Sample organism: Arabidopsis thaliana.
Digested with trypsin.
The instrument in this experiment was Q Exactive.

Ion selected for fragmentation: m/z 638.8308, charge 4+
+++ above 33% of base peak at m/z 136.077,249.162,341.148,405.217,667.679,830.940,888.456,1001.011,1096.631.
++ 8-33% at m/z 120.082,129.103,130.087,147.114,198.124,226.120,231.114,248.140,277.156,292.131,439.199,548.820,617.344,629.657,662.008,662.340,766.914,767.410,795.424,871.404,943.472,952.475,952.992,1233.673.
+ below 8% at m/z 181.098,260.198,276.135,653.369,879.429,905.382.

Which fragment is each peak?
147.114 -> y1 +K, 260.198 -> y2 +I, 1096.631 -> y9, 548.820 -> y9²⁺, 1233.673 -> y10 +H, 617.344 -> y10²⁺, 766.914 -> y13²⁺ +PMA, 795.424 -> y14²⁺ +G, 830.940 -> y15²⁺ +A, 888.456 -> y16²⁺ +D, 952.475 -> y17²⁺ +Q, 1001.011 -> y18²⁺ +P, 667.679 -> y18³⁺, 277.156 -> b2 +IY, 405.217 -> b3 +Q, 129.103 -> y1-H2O, 130.087 -> y1-NH3, 943.472 -> y17-H2O²⁺, 249.162 -> a2, 198.124 -> internal-PQ-CO, 226.120 -> internal-PQ, 248.140 -> internal-QF-CO, 276.135 -> internal-QF, 292.131 -> internal-YQ, 341.148 -> internal-PQD, 439.199 -> internal-YQF, 120.082 -> immonium F, 136.077 -> immonium Y

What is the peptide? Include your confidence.
#1 IYQFPQDAGPMAHPVRPHSYIK (0.99)